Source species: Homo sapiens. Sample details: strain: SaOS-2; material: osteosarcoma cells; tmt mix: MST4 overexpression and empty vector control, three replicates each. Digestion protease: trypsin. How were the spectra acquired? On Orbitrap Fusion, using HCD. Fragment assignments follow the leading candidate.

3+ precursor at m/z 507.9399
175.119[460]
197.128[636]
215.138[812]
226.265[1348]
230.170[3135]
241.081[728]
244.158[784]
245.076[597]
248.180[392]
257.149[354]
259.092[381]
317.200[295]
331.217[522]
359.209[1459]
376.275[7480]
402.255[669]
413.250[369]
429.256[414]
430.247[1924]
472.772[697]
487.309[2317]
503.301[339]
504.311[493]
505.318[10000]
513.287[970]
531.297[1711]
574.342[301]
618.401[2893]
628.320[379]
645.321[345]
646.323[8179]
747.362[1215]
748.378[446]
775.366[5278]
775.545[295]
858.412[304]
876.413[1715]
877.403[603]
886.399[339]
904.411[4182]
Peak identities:
* 376.275 = y1 +K(tmt)
* 505.318 = y2 +E
* 618.401 = y3 +L
* 359.209 = b1 +(tmt)-E
* 430.247 = b2 +A
* 531.297 = b3 +T
* 646.323 = b4 +D
* 775.366 = b5 +E
* 904.411 = b6 +E
* 487.309 = y2-H2O
* 244.158 = y2-H2O 2+
* 513.287 = b3-H2O
* 886.399 = b6-H2O
* 331.217 = a1
* 402.255 = a2
* 503.301 = a3
* 876.413 = a6
* 241.081 = EE-H2O internal
* 245.076 = DE internal
* 259.092 = EE internal
* 230.170 = cleaved tag
Call: (tmt)-EATDEELEK(tmt)
ID confidence: very high
PTMs: a TMT 6/10/11-plex tag on the N-terminus and a TMT 6/10/11-plex tag on K9
Chemical formula: C59[13C]8H110N12[15N]2O25
Monoisotopic mass: 1520.7976 Da
Mass error: +0.2 ppm
Share of listed intensity explained: 85%
Protein match: Cullin-4B (CUL4B, Q13620)
Protein's organism: Homo sapiens